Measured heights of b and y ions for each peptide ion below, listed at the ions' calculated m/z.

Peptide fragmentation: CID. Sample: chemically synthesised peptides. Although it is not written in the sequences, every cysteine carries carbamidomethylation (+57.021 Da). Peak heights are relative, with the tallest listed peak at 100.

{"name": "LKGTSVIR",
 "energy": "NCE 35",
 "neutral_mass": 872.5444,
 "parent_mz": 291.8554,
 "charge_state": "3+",
 "msms": [[288.203,100,"y2"],[175.119,50,"y1"],[387.271,45,"y3"],[194.139,34,"y3++"],[487.287,29,"b5"],[380.737,26,"y7++"],[244.147,21,"b5++"],[144.605,11,"y2++"],[237.655,11,"y4++"],[400.255,8,"b4"],[242.186,5,"b2"],[350.224,5,"b7++"],[474.303,5,"y4"],[316.690,3,"y6++"]]}

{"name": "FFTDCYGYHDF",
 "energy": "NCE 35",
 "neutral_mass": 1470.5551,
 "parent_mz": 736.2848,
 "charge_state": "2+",
 "msms": [[1177.426,100,"y9"],[638.257,59,"y5"],[589.216,30,"y9++"],[653.745,30,"b10++"],[1076.378,29,"y8"],[418.172,27,"y3"],[295.144,23,"b2"],[662.751,21,"y10++"],[961.351,20,"y7"],[801.320,19,"y6"],[834.313,12,"b6"],[396.192,10,"b3"],[1054.397,10,"b8"],[671.249,8,"b5"],[511.219,5,"b4"],[1191.456,4,"b9"],[281.113,3,"y2"],[596.232,3,"b9++"],[891.334,3,"b7"],[401.164,2,"y6++"],[1306.483,1,"b10"]]}

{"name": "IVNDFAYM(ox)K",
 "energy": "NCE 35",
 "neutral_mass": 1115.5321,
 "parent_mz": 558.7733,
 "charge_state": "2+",
 "msms": [[904.387,100,"y7"],[213.160,23,"b2"],[675.317,14,"y5"],[528.249,13,"y4"],[790.344,13,"y6"],[457.212,11,"y3"],[442.230,8,"b4"],[452.697,7,"y7++"],[327.203,5,"b3"],[502.231,5,"y8++"],[660.335,5,"b6"],[1003.455,5,"y8"],[589.298,4,"b5"],[970.434,4,"b8"],[294.148,3,"y2"],[823.398,2,"b7"]]}

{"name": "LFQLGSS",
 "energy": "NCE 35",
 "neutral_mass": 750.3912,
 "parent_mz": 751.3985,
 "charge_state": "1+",
 "msms": [[646.356,100,"b6"],[559.324,65,"b5"],[389.218,60,"b3"],[502.302,45,"b4"],[491.246,28,"y5"],[261.160,6,"b2"],[363.187,5,"y4"],[638.314,4,"y6"]]}

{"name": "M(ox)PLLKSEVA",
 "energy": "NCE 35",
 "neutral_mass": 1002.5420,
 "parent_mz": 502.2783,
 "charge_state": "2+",
 "msms": [[457.754,100,"b8++"],[646.377,25,"y6"],[471.264,18,"b4"],[759.461,18,"y7"],[533.293,17,"y5"],[358.180,14,"b3"],[245.095,13,"b2"],[815.433,13,"b7"],[408.220,8,"b7++"],[914.502,8,"b8"],[189.123,6,"y2"],[599.359,5,"b5"],[856.514,5,"y8"],[405.198,4,"y4"],[428.761,4,"y8++"],[267.150,3,"y5++"],[300.183,2,"b5++"],[343.699,2,"b6++"],[380.234,2,"y7++"]]}

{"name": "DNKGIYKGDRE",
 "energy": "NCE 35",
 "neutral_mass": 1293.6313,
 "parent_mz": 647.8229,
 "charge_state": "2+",
 "msms": [[590.309,100,"y10++"],[937.474,45,"y8"],[767.368,28,"y6"],[533.288,23,"y9++"],[476.210,18,"y4"],[604.305,13,"y5"],[304.162,12,"y2"],[574.296,11,"b10++"],[991.484,10,"b9"],[528.278,8,"b5"],[880.452,8,"y7"],[819.436,7,"b7"],[469.241,5,"y8++"],[358.172,3,"b3"],[415.194,3,"b4"],[691.341,3,"b6"],[876.457,2,"b8"],[1065.569,1,"y9"]]}

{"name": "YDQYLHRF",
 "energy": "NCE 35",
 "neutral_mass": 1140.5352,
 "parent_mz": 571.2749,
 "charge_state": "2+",
 "msms": [[488.735,100,"b7++"],[459.246,58,"y3"],[735.394,44,"y5"],[432.230,34,"y6++"],[489.743,33,"y7++"],[322.187,28,"y2"],[407.156,22,"b3"],[820.362,20,"b6"],[863.452,16,"y6"],[279.098,11,"b2"],[976.464,9,"b7"],[166.086,6,"y1"],[683.304,5,"b5"],[410.685,3,"b6++"],[978.479,2,"y7"]]}

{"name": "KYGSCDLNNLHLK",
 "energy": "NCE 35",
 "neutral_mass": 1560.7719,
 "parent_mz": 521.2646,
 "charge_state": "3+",
 "msms": [[717.346,100,"y12++"],[426.259,49,"y7++"],[711.277,47,"b6"],[510.340,46,"y4"],[708.340,36,"b12++"],[738.426,28,"y6"],[635.814,26,"y11++"],[651.798,21,"b11++"],[624.383,18,"y5"],[397.256,11,"y3"],[260.197,8,"y2"],[607.303,7,"y10++"],[824.361,7,"b7"],[369.716,5,"y6++"],[583.269,4,"b10++"],[292.166,3,"b2"],[596.250,3,"b5"],[851.510,3,"y7"],[938.404,3,"b8"],[312.695,2,"y5++"],[356.142,2,"b6++"],[436.219,2,"b4"],[469.705,2,"b8++"],[966.537,2,"y8"],[1052.447,2,"b9"],[1165.531,2,"b10"],[563.787,1,"y9++"]]}

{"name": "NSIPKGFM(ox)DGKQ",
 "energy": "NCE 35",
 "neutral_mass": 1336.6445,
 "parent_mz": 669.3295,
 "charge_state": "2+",
 "msms": [[1023.493,100,"y9"],[596.295,65,"b11++"],[512.250,46,"y9++"],[597.336,37,"b6"],[1191.583,35,"b11"],[1006.466,27,"b9"],[315.166,23,"b3"],[568.792,17,"y10++"],[540.314,15,"b5"],[1063.488,13,"b10"],[798.345,12,"y7"],[332.193,10,"y3"],[612.308,10,"y11++"],[594.255,9,"y5"],[503.737,8,"b9++"],[891.439,5,"b8"],[447.220,4,"y4"],[741.324,4,"y6"],[202.082,3,"b2"],[926.440,3,"y8"],[275.171,2,"y2"],[532.247,2,"b10++"],[1136.577,2,"y10"],[299.171,1,"b6++"],[371.165,1,"y6++"],[399.676,1,"y7++"],[744.404,1,"b7"]]}